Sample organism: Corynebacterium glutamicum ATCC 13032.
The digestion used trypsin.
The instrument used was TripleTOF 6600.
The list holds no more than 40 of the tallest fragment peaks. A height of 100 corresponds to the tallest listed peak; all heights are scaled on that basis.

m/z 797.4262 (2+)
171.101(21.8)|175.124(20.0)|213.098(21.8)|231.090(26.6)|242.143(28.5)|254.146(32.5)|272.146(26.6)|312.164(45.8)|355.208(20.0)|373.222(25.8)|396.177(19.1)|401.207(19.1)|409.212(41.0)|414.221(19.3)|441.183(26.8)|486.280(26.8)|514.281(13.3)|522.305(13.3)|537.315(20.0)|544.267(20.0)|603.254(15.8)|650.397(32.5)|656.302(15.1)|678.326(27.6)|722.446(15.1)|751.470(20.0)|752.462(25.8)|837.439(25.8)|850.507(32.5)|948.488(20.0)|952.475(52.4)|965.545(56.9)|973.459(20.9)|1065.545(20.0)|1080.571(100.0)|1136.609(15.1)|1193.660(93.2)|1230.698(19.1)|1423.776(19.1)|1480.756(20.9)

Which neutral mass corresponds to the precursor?
Applying (m/z − 1.00728) × 2 yields 1592.838 Da.

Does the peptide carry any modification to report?
Modifications to report: none.

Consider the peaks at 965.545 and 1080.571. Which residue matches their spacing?
Spacing 115.026 -> aspartate (D), residue mass 115.027.

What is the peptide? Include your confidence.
{"LGTELDDVTIAYRK": "99%"}

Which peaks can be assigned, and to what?
254.15 b3-H2O, 401.21 b4, 514.28 b5, 537.32 y4, 650.40 y5, 850.51 y7, 965.55 y8, 1080.57 y9, 1193.66 y10, 1480.76 y13

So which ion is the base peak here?
The peak at m/z 1080.571 is assigned to y9, which represents the last 9 residues (DDVTIAYRK), charge 1+.

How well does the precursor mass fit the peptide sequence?
Compared with the calculated m/z (797.4278), the error amounts to -2.0 ppm.

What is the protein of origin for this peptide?
Cytochrome bc1 complex Rieske iron-sulfur subunit (qcrA, Q79VE8), residues 25 to 38.

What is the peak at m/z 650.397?
At m/z 650.397: y5, corresponding to the last 5 residues (IAYRK), charge 1+.